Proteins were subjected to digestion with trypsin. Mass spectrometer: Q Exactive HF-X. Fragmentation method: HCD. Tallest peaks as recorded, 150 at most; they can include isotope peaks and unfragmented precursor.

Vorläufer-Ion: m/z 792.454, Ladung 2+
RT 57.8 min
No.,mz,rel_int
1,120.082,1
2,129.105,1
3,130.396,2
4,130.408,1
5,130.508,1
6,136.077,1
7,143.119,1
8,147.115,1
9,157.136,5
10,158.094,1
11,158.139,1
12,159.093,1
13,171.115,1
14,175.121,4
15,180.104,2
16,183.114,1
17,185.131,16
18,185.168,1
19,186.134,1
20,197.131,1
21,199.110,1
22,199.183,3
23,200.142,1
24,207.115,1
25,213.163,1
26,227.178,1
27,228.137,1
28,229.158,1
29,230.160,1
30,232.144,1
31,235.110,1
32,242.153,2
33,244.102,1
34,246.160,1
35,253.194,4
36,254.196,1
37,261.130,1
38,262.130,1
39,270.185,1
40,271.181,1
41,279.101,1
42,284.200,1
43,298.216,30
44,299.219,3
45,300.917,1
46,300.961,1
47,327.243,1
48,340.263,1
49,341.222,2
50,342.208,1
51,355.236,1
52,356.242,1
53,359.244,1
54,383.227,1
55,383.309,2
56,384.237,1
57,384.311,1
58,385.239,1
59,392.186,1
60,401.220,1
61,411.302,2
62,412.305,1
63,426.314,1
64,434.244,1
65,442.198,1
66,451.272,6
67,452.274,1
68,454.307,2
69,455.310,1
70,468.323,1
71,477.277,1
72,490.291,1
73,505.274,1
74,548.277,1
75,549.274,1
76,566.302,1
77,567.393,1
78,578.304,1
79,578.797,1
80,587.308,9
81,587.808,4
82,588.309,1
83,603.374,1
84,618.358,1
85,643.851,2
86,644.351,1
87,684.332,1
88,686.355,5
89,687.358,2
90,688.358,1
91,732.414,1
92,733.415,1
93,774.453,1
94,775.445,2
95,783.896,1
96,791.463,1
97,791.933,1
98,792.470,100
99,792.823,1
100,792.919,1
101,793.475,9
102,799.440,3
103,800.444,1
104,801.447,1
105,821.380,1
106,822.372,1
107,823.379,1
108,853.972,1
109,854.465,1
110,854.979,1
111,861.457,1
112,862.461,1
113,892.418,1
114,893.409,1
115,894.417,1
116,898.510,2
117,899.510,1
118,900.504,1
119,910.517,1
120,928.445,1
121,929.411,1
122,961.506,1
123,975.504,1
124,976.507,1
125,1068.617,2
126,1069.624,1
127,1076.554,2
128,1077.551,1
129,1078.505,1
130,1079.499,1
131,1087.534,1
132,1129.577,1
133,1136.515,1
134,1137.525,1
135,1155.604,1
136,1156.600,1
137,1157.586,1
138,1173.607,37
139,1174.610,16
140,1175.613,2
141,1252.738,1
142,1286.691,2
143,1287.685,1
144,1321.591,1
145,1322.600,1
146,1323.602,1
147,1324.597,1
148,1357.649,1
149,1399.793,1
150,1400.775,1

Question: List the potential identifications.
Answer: ALLIPTNEELMIAR
Confidence in the match: high, 99%

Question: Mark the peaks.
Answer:
157.136 a2
158.094 y1-NH3
158.139 a2 M+1
171.115 PT-CO internal
175.121 y1
185.131 b2
186.134 b2 M+1
199.110 PT internal
199.183 LL-CO internal
227.178 LL internal
246.160 y2
298.216 b3
299.219 b3 M+1
340.263 LLI internal
359.244 y3
383.309 a4
384.311 a4 M+1
411.302 b4
412.305 b4 M+1
442.198 PTNE internal
490.291 y4
578.304 y10-H2O++
578.797 y10-NH3++
587.308 y10++
587.808 y10++ M+1
588.309 y10++ M+2
603.374 y5
643.851 y11++
644.351 y11++ M+1
684.332 PTNEEL internal
732.414 y6
733.415 y6 M+1
861.457 y7
862.461 y7 M+1
975.504 y8
976.507 y8 M+1
1076.554 y9
1077.551 y9 M+1
1155.604 y10-H2O
1156.600 y10-H2O M+1
1173.607 y10
1174.610 y10 M+1
1175.613 y10 M+2
1286.691 y11
1287.685 y11 M+1
Looks chimeric with: IM[Oxidation]WGWAGMMTPER, 2+, precursor 791.37. Ions: b2 261.130, y3 401.220, y7 821.380, y8 892.418, y11 1321.591